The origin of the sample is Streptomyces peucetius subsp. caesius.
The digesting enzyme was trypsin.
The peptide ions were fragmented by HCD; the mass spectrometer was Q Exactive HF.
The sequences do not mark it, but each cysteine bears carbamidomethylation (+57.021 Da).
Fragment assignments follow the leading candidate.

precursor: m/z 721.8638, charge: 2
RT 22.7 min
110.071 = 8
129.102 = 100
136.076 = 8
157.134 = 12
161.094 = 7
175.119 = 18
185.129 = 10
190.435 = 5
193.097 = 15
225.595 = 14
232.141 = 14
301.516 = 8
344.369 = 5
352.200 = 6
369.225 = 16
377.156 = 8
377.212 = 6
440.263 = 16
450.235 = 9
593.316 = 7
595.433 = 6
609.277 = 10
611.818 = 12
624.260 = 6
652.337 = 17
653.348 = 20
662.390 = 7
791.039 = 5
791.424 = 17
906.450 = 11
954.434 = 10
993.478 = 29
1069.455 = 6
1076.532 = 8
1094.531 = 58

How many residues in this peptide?
It has 13 residues.

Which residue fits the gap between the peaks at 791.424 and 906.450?
Spacing 115.026 -> aspartate (D), residue mass 115.027.

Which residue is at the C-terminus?
It is arginine (R).

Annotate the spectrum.
175.119 y1
377.212 y3
662.390 y6
791.424 y7
906.450 y8
993.478 y9
1094.531 y10
611.818 y11^2
450.235 b4
1076.532 y10-H2O
193.097 a2
136.076 immonium Y

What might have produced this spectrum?
#1 GYKTSDETLATTR (very high, 99%)

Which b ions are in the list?
b4.

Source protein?
3-hydroxyacyl-CoA dehydrogenase family protein (OGH68_25120, A0ABY6IE16), residues 155 to 167.

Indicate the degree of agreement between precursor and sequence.
Theoretical m/z = 721.8597, thus error = +5.7 ppm.